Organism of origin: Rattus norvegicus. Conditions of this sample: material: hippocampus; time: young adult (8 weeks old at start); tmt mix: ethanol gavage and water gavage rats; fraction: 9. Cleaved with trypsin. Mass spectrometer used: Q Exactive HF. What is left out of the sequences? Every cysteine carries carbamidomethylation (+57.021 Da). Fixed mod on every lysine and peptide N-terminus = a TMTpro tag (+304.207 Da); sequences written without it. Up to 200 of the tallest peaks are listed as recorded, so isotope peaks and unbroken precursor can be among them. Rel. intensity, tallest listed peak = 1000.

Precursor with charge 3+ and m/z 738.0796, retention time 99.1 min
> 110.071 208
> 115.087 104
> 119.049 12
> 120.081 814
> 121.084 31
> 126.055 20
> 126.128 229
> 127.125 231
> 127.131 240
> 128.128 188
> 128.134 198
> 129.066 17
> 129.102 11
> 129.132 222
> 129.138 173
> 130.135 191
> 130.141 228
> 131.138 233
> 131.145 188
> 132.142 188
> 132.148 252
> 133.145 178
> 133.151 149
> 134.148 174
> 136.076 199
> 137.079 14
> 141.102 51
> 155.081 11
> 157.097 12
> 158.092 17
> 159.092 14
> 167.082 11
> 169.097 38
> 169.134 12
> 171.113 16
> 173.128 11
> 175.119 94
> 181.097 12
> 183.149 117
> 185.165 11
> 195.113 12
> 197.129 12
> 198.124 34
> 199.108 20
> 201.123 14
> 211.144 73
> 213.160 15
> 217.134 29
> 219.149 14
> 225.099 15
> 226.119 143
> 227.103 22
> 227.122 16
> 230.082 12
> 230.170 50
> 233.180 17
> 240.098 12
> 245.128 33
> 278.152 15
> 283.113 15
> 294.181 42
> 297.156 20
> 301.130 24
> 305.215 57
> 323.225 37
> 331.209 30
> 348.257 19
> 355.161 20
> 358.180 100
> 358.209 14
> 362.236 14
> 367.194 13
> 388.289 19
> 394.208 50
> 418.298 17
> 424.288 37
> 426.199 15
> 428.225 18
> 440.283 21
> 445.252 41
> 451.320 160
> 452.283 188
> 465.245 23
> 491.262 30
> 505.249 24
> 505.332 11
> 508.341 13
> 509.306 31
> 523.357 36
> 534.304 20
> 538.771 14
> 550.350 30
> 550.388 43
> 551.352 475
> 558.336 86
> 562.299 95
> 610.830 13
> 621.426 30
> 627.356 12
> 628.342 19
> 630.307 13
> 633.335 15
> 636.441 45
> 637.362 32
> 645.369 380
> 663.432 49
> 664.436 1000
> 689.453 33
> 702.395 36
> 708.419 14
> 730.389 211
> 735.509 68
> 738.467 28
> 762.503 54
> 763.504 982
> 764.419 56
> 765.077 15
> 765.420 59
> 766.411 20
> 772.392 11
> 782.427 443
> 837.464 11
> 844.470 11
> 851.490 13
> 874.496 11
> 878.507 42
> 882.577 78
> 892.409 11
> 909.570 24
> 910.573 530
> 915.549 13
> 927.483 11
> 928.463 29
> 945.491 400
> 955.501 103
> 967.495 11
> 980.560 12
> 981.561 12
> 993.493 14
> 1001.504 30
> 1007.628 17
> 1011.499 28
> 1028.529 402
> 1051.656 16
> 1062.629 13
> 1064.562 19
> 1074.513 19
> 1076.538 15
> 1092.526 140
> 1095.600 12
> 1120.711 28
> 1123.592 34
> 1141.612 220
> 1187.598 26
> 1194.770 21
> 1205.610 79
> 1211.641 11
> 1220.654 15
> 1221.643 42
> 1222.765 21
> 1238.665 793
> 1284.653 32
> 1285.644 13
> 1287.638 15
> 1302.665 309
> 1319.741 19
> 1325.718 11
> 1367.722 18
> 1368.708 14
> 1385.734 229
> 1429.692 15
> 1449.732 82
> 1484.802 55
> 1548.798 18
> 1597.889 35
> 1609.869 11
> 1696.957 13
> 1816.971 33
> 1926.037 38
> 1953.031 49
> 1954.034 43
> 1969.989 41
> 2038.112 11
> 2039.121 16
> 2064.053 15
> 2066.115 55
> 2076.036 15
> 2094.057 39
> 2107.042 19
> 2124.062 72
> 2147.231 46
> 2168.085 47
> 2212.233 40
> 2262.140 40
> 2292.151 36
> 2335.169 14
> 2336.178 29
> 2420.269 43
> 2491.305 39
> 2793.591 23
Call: FVLVFPLM(+15.99)YHSLNGVR
Estimated confidence: secure
PTMs: oxidation on M8 | Molecular formula: C99[13C]7H163N23[15N]2O24S | Error: -1.3 ppm | Matched intensity: 78% | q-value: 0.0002 | Protein: Succinate dehydrogenase cytochrome b560 subunit, mitochondrial (Sdhc, F7FI92) | Residues whose order the peaks leave open: G14-V15
Assigned peaks: 110.071 imm H, 120.081 imm F, 121.084 imm F isotope, 126.128 reporter ion, 127.125 reporter ion, 127.131 reporter ion, 128.128 reporter ion, 128.134 reporter ion, 129.102 int GV-CO, 129.132 reporter ion, 129.138 reporter ion, 130.135 reporter ion, 130.141 reporter ion, 131.138 reporter ion, 131.145 reporter ion, 132.142 reporter ion, 132.148 reporter ion, 133.145 reporter ion, 133.151 reporter ion, 134.148 reporter ion, 136.076 imm Y, 137.079 imm Y isotope, 157.097 int GV, 158.092 y1-NH3, 173.128 int SL-CO, 175.119 y1, 183.149 int PL-CO, 185.165 int VL-CO, 201.123 int SL, 211.144 int PL, 213.160 int VL, 217.134 int FP-CO, 225.099 int HS, 245.128 int FP, 301.130 int YH, 305.215 cleaved tag, 331.209 y3, 358.180 int PLM(+15.99), 424.288 a1, 428.225 y4-NH3, 445.252 y4, 452.283 b1, 505.249 int FPLM(+15.99), 523.357 a2, 551.352 b2, 558.336 y5, 627.356 y6-H2O, 628.342 y6-NH3, 636.441 a3, 645.369 y6, 664.436 b3, 735.509 a4, 763.504 b4, 764.419 y7-H2O, 782.427 y7, 882.577 a5, 910.573 b5, 927.483 y8-H2O, 928.463 y8-NH3, 945.491 y8, 1007.628 b6, 1028.529 y9-CH4SO, 1074.513 y9-H2O, 1092.526 y9, 1120.711 b7, 1141.612 y10-CH4SO, 1187.598 y10-H2O, 1205.610 y10, 1238.665 y11-CH4SO, 1284.653 y11-H2O, 1302.665 y11, 1385.734 y12-CH4SO, 1449.732 y12, 1484.802 y13-CH4SO, 1548.798 y13, 1597.889 y14-CH4SO, 1696.957 y15-CH4SO, 2038.112 b15, 2039.121 b15 isotope, 2212.233 prec